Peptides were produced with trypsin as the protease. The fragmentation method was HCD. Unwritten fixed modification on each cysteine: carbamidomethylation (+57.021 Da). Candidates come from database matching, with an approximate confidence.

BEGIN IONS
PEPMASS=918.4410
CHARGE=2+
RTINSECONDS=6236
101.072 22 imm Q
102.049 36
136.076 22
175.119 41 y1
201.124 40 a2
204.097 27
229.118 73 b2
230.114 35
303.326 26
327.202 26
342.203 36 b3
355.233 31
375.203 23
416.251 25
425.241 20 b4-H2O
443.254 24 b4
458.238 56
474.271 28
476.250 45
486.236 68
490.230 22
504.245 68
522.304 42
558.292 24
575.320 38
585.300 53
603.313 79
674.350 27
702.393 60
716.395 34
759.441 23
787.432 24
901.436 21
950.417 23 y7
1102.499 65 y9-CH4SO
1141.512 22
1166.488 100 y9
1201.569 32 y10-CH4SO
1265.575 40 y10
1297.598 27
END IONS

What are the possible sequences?
DLLTQVSEEQEM(+15.99)ELR (99%)

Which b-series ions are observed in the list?
b2, b3 and b4.

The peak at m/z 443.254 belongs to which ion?
The peak at m/z 443.254 is b4: the first 4 residues (DLLT), charge 1+.

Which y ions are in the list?
y1, y7, y9 and y10.

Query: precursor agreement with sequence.
The error is +3.0 ppm relative to the theoretical m/z of 918.4382.